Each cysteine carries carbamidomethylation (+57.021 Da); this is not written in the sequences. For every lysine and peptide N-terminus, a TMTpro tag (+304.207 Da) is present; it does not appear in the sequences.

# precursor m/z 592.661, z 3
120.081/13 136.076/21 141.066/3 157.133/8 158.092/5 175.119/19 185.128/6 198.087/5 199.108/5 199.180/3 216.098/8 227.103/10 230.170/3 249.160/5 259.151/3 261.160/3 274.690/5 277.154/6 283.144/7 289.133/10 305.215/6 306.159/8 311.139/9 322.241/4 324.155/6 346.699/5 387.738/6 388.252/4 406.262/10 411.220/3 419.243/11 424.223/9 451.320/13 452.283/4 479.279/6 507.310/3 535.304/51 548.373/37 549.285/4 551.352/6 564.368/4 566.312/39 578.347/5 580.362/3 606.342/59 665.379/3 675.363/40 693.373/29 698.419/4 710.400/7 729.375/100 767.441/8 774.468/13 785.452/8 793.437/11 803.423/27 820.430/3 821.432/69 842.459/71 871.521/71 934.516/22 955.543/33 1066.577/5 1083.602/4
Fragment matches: immonium F (120.081), immonium Y (136.076), y1-NH3 (158.092), y1 (175.119), internal-SQ-H2O (198.087), internal-SQ (216.098), internal-LY-CO (249.160), internal-FL (261.160), internal-LY (277.154), internal-YF-CO (283.144), y2-NH3 (289.133), intact tag (305.215), y2 (306.159), internal-YF (311.139), b1 (406.262), y3 (419.243), internal-LYF (424.223), a2 (507.310), b2 (535.304), y4-NH3 (549.285), y4 (566.312), a3 (578.347), b3 (606.342), a4 (665.379), b4-H2O (675.363), b4 (693.373), y5 (729.375), a5 (793.437), b5-H2O (803.423), b5 (821.432), y6 (842.459), b6 (934.516), y7 (955.543), y8-NH3 (1066.577), y8 (1083.602)
Candidates, best first:
1. TEASQLLYFLMR (confidence 0.99)
Mods: only the fixed ones
Elemental formula: C75[13C]7H131N17[15N]2O22S
Theoretical neutral mass: 1774.9612 Da
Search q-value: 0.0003
Species: Rattus norvegicus

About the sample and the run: Sampled organism(s): Rattus norvegicus. Conditions of this sample: material: hippocampus; time: young adult (8 weeks old at start); tmt mix: ethanol gavage and water gavage rats; fraction: 19. Proteins were proteolysed with trypsin. The mass spectrometer was Q Exactive HF.